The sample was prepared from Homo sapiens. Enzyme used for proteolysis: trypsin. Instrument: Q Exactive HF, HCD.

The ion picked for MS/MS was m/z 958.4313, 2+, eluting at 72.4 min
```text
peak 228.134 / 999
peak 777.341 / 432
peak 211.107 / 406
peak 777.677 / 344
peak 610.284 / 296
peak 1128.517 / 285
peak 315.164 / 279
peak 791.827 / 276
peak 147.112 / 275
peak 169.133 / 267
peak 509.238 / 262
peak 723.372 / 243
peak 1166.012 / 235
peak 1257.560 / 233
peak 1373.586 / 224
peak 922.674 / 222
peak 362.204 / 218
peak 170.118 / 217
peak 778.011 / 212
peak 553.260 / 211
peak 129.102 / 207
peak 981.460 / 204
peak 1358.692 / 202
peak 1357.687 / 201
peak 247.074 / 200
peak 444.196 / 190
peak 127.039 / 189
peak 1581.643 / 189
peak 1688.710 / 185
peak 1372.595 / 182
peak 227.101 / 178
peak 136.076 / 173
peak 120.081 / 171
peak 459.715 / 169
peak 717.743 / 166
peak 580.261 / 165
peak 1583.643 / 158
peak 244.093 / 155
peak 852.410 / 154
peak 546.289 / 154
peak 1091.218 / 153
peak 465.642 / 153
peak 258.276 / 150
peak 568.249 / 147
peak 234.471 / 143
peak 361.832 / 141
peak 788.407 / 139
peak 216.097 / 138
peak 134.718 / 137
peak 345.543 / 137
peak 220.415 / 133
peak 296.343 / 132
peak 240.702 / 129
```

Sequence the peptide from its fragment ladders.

Taking the precursor at m/z 958.4313 with its charge of 2+, we get a neutral mass of 1914.848 Da.

y series (read from the C-terminus; start 19.018, water plus a proton):
y1 147.112: +128.094 = K
y3 362.204: +215.092 = tentatively N + T, or Q + S, order unknown
y4 509.238: +147.034 = M(+15.99)
y5 610.284: +101.046 = T
y6 723.372: +113.088 = L/I
y7 852.410: +129.038 = E
y8 981.460: +129.050 = E
y9 1128.517: +147.057 = F
y10 1257.560: +129.043 = E
y11 1372.595: +115.035 = D
Spacing between the final y ion and MH+: 543.26 = an unread stretch

Beginning at a proton (1.007), read the b ions from the N-terminus:
b2 228.134: +227.127 = tentatively A + R, or L/I + N, or Q + V, order unknown
b3 315.164: +87.030 = S

b 315.164 plus y 1372.595 differs from the neutral mass plus two protons by 229.10 = tentatively Q + T, order unknown

The steps fix {227.127}S{229.10}DEFEELTM[Oxidation]{215.092}K, where a mass stands for residues that they leave open. L stands for leucine or isoleucine, which have the same mass.

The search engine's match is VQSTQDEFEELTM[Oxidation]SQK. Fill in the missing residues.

VQ weighs 227.127, for the gap of 227.127.
TQ weighs 229.106, for the gap of 229.10.
SQ weighs 215.091, for the gap of 215.092.
Whole peptide: calculated 1914.852 Da, measured 1914.848.

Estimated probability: 0.99
Fragment annotation: imm(F) 120.081 | y1-H2O 129.102 | y1 147.112 | b2-NH3 211.107 | b2 228.134 | b3 315.164 | y3 362.204 | y4 509.238 | y5-CH4SO 546.289 | y5 610.284 | y6 723.372 | y7-CH4SO 788.407 | y7 852.410 | y8 981.460 | y9 1128.517 | y10 1257.560 | y11 1372.595 | y14 1688.710